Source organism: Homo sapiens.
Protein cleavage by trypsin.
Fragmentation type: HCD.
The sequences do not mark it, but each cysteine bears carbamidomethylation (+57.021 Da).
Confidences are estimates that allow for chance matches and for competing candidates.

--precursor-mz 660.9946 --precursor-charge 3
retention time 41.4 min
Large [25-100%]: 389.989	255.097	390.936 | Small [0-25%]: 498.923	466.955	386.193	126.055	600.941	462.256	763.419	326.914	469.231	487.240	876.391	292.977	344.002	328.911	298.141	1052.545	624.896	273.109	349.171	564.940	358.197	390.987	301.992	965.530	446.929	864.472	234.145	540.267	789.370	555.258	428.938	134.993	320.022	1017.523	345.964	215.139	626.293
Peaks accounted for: 234.145 [y2], 255.097 [b2-H2O], 273.109 [b2], 349.171 [y3], 358.197 [a3], 386.193 [b3], 462.256 [y4], 469.231 [b4-H2O], 487.240 [b4], 540.267 [b5-H2O], 763.419 [y7], 864.472 [y8], 1052.545 [y10]
Sequence: [Acetyl]-TEITAEGNASTTTTVIDSK
How sure: 0.99
Molecular formula: C81H137N21O36
Calculated monoisotopic mass: 1979.9535 Da
Bonds covered: 9 of 18
Protein match: Triadin (TRDN, Q13061)
Location: 2-20
Protein's organism: Homo sapiens
Precursor neutral mass: 1979.962 Da
Residues the ladder does not order: T1-E2, A5-A9, S10-T11, T13-V15, S18-K19